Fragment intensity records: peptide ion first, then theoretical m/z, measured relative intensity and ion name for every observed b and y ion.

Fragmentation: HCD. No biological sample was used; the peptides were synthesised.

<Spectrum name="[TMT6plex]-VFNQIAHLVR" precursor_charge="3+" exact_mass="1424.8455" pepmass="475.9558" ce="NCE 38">
<mzs>175.1190 262.6688 274.1874 298.1874 329.2386 354.7294 387.2714 476.3070 520.2980 524.3303 590.3500 595.3674 708.4515 718.4086 831.4926 836.5101 902.5297</mzs>
<intensities>33 34 16 11 73 2 38 58 2 57 64 100 17 54 5 2 5</intensities>
<ann>"y1" "y4++" "y2" "y5++" "b1" "y6++" "y3" "b2" "b7++" "y4" "b3" "y5" "y6" "b4" "b5" "y7" "b6"</ann>
</Spectrum>

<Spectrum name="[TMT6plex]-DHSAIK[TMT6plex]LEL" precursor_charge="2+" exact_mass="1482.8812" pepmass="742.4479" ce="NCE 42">
<mzs>345.1971 482.2561 555.8372 569.2881 640.3252 676.9006 731.4865 753.4092 844.5705 915.6076 1002.6396 1139.6986</mzs>
<intensities>100 26 36 38 63 15 30 40 13 11 14 9</intensities>
<ann>"b1" "b2" "b6++" "b3" "b4" "b8++" "y4" "b5" "y5" "y6" "y7" "y8"</ann>
</Spectrum>

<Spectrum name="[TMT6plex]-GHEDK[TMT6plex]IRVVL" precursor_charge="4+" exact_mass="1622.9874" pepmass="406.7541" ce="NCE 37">
<mzs>132.1019 212.6289 231.1703 277.1502 287.1917 334.6637 342.5309 380.2256 424.2506 432.2592 446.6083 465.2820 478.8445 486.3398 498.3049 513.2927 536.3580 553.2932 569.8347 599.4239 600.8793 668.3201 697.4194</mzs>
<intensities>22 55 10 12 58 50 36 11 78 100 8 18 39 14 7 20 53 5 17 13 55 11 2</intensities>
<ann>"y1" "b2++" "y2" "b3++" "b1" "b4++" "b5+++" "b6+++" "b2" "b7+++" "y9+++" "b8+++" "y6++" "y4" "b9+++" "b5++" "y7++" "b3" "b6++" "y5" "y8++" "b4" "b8++"</ann>
</Spectrum>

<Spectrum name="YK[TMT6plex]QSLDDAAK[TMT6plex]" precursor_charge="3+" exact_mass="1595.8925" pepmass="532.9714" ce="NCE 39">
<mzs>325.1972 368.7132 376.2757 447.3128 518.3500 521.3285 633.3769 649.3871 736.4191 748.4039 861.4879 948.5200</mzs>
<intensities>19 11 85 100 75 97 54 24 18 80 12 4</intensities>
<ann>"b3++" "b4++" "y1" "y2" "y3" "b2" "y4" "b3" "b4" "y5" "y6" "y7"</ann>
</Spectrum>

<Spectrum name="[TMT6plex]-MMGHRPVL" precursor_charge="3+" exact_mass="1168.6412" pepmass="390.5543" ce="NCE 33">
<mzs>132.1019 231.1703 311.1952 328.2231 339.7059 343.6694 361.2107 421.7200 470.2463 484.3242 492.2512 519.7806 549.2726 621.3831 678.4045 686.3315 809.4451</mzs>
<intensities>40 9 30 9 4 11 100 92 31 49 39 36 72 21 23 9 5</intensities>
<ann>"y1" "y2" "y5++" "y3" "y6++" "b4++" "b1" "b5++" "b6++" "y4" "b2" "b7++" "b3" "y5" "y6" "b4" "y7"</ann>
</Spectrum>

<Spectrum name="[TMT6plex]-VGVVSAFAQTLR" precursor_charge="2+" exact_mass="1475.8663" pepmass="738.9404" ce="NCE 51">
<mzs>175.1190 288.2030 329.2386 386.2601 389.2507 485.3285 517.3093 584.3969 588.3464 671.4290 735.4148 742.4661 806.4519 889.5345 893.4839 960.5716 992.5524 1088.6301 1091.6207 1148.6422</mzs>
<intensities>100 20 52 95 9 92 7 48 8 65 6 59 6 19 8 6 5 1 1 8</intensities>
<ann>"y1" "y2" "b1" "b2" "y3" "b3" "y4" "b4" "y5" "b5" "y6" "b6" "y7" "b7" "y8" "b8" "y9" "b9" "y10" "y11"</ann>
</Spectrum>

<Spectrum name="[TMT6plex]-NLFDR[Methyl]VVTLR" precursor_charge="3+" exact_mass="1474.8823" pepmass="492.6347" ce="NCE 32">
<mzs>175.1190 288.2030 344.2131 379.2558 389.2507 436.7693 445.2583 457.2972 488.3191 494.7925 510.3035 544.3267 566.8455 587.3875 594.8505 604.3656 651.3926 719.3926</mzs>
<intensities>54 3 9 100 15 4 23 20 32 10 5 17 7 26 58 10 34 41</intensities>
<ann>"y1" "y2" "b1" "y6++" "y3" "y7++" "b5++" "b2" "y4" "b6++" "y8++" "b7++" "y9++" "y5" "b8++" "b3" "b9++" "b4"</ann>
</Spectrum>

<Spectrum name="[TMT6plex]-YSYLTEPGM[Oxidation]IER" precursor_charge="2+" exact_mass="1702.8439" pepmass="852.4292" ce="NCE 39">
<mzs>175.1190 304.1616 393.2336 417.2456 480.2656 643.3289 718.3552 756.4130 857.4606 986.5032 1083.5560 1140.5775 1224.5929</mzs>
<intensities>100 14 79 16 74 74 10 64 45 71 3 10 3</intensities>
<ann>"y1" "y2" "b1" "y3" "b2" "b3" "y6" "b4" "b5" "b6" "b7" "b8" "y10"</ann>
</Spectrum>

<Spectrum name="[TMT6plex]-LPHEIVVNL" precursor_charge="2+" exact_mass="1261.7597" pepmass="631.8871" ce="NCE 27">
<mzs>246.1448 343.2543 345.2133 353.7079 410.2499 444.2816 459.7841 509.3184 566.3398 577.3660 706.4086 819.4926 918.5610 1017.6295</mzs>
<intensities>11 2 6 24 61 2 100 35 28 3 3 5 7 4</intensities>
<ann>"y2" "b1" "y3" "b4++" "b5++" "y4" "b6++" "b7++" "b8++" "b3" "b4" "b5" "b6" "b7"</ann>
</Spectrum>

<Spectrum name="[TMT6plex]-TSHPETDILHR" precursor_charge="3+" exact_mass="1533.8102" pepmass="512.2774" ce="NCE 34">
<mzs>175.1190 278.1581 312.1779 331.2179 377.7140 391.2057 418.2499 425.2619 441.7296 490.7616 499.2430 538.3460 555.3088 555.7851 653.3729 754.4206 883.4632 980.5160</mzs>
<intensities>49 11 8 5 11 27 24 11 8 100 22 19 97 8 14 49 22 14</intensities>
<ann>"y1" "b3++" "y2" "b1" "y6++" "b5++" "b2" "y3" "b6++" "y8++" "b7++" "y4" "b3" "b8++" "y5" "y6" "y7" "y8"</ann>
</Spectrum>

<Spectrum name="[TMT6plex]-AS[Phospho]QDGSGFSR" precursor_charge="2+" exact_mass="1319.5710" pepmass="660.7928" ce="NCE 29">
<mzs>175.1190 262.1510 301.2073 466.2408 468.2057 553.2729 610.2944 711.2912 725.3213 853.3799 1059.4346</mzs>
<intensities>28 8 18 7 13 5 100 42 7 26 7</intensities>
<ann>"y1" "y2" "b1" "y4" "b2" "y5" "y6" "b4" "y7" "y8" "b8"</ann>
</Spectrum>